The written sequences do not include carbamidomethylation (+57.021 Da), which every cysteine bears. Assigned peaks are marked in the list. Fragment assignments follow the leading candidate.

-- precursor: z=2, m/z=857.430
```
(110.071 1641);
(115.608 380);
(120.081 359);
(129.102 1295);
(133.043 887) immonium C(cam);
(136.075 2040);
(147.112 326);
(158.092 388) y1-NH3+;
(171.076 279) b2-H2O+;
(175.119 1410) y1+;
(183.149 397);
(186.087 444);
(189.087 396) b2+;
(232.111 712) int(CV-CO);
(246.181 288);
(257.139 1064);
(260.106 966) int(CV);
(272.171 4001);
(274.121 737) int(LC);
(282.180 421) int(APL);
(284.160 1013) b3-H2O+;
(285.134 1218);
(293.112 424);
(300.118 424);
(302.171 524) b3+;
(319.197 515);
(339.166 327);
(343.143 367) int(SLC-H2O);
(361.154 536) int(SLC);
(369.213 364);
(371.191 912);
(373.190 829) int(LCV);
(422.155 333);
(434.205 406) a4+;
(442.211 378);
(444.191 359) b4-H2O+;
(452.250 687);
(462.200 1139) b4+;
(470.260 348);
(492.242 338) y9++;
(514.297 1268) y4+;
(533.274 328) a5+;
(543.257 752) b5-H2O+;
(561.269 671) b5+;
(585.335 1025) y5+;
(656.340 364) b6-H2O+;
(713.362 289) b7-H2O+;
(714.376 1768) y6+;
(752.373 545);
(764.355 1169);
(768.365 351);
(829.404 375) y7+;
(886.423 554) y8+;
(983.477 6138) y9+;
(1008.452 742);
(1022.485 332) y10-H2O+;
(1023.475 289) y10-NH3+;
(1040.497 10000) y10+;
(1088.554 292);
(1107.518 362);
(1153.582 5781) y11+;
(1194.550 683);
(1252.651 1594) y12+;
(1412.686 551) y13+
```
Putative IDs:
1. TSLCVLGPGDEAPLER	near certain, 99%
Modified residues: only the fixed ones; Theoretical neutral mass: 1712.8403 Da; Matched intensity: 66%; Bond coverage: 12 of 15; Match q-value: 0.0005; From protein: Dysferlin (DYSF, O75923); Protein's organism: Homo sapiens; Order not fixed by the main ion series: T1-S2, P13-E15

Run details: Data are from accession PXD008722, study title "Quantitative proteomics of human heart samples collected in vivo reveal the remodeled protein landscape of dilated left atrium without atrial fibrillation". The sample is from Homo sapiens. Sample details: material: right atrium biopsy; clinical group: mitral valve regurgitation; fraction: 1. For digestion, trypsin was used. Acquisition: HCD on Q Exactive.